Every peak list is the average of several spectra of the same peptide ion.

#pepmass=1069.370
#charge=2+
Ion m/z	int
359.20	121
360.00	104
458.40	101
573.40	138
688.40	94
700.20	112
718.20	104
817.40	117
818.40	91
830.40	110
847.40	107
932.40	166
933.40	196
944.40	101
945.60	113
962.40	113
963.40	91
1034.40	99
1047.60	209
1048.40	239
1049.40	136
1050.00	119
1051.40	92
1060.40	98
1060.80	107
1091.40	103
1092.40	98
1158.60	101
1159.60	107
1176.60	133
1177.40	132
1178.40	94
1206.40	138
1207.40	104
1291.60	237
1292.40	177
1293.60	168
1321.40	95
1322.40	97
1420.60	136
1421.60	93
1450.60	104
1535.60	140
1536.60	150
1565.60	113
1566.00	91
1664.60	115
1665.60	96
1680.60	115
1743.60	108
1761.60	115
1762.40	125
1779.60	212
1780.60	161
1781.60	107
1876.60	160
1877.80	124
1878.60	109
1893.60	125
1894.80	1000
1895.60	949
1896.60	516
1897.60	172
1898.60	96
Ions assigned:
458.40: y4
573.40: y5 +D
688.40: y6 +D
817.40: y7 +E
932.40: y8 +D
1047.60: y9 +D
1176.60: y10 +E
1291.60: y11 +D
1420.60: y12 +E
1535.60: y13 +D
1664.60: y14 +E
1894.80: y16 +DD
718.20: b7
847.40: b8 +E
962.40: b9 +D
1091.40: b10 +E
1206.40: b11 +D
1321.40: b12 +D
1450.60: b13 +E
1565.60: b14 +D
1680.60: b15 +D
1158.60: y10-H2O
1159.60: y10-NH3
700.20: b7-H2O
944.40: b9-H2O
359.20: b4 or y3
1761.60: b16-H2O or y15-H2O
1779.60: b16 or y15
1876.60: b17-H2O or y16-H2O
1060.80: p-H2O^2
1207.40: b11 M+1
1292.40: y11 M+1
1322.40: b12 M+1
1421.60: y12 M+1
1536.60: y13 M+1
1665.60: y14 M+1
Hits:
1) GADDDEDEDEDDEDDVDPK [99%]
Theoretical neutral mass: 2136.7251 Da; Intensity explained: 54%; Bond coverage: 12 of 18; From protein: Prothymosin alpha-B (ptmab, A5PLC8); Protein positions: 83-101; Order not fixed by the main ion series: G1-D3, V16-K19

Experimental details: This one is from Danio rerio. The technique used to fragment the peptides was CID. MS2 resolution: low (0.5 m/z tolerance).